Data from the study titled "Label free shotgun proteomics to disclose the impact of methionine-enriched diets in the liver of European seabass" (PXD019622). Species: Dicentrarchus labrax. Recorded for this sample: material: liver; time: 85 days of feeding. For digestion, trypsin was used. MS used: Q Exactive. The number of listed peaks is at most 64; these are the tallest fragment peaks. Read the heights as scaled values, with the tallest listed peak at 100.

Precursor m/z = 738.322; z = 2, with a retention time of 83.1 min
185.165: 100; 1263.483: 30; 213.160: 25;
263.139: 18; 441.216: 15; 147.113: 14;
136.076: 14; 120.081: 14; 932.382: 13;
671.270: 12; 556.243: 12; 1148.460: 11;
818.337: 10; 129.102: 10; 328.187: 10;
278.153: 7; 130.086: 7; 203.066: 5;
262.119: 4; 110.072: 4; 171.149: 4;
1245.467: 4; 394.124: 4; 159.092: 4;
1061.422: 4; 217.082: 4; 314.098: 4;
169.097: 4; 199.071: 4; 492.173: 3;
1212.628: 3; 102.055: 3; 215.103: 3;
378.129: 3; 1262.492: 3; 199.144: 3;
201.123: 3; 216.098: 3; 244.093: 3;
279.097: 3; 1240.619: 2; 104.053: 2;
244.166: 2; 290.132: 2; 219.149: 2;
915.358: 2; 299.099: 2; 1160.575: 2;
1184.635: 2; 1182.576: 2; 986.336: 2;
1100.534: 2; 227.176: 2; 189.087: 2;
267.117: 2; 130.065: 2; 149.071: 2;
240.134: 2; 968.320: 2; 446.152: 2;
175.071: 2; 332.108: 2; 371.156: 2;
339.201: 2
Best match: LVDSQ[Deamidated]NFDDYMK
Confidence: fairly high, 95%
Alternatives: none in contention
Chemical formula: C64H94N14O24S | Theoretical neutral mass: 1474.6286 Da | Intensity explained: 81% | Cleavages seen: 10 of 11 | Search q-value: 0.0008 | Species: Dicentrarchus labrax | Measured neutral mass: 1474.629 Da | Residues the ladder does not order: L1-V2
Identified fragments: Imm-M 104.053, Imm-F 120.081, y1-18 129.102, y1-17 130.086, Imm-Y 136.076, y1 147.113, int DS-28 175.071, a2 185.165, int SQ[Deamidated]-28 189.087, int SQ[Deamidated]-18 199.071, int DS 203.066, b2 213.160, int VD 215.103, int Q[Deamidated]N-28 216.098, int SQ[Deamidated] 217.082, int Q[Deamidated]N 244.093, int NF 262.119, y2 278.153, int DY 279.097, int DSQ[Deamidated]-18 314.098, b3 328.187, int DSQ[Deamidated] 332.108, int FDD 378.129, int DDY 394.124, y3 441.216, int DSQ[Deamidated]N 446.152, int NFDD 492.173, y4 556.243, y5 671.270, y6 818.337, y7-17 915.358, y7 932.382, y8 1061.422, y9 1148.460, y10-18 1245.467, y10 1263.483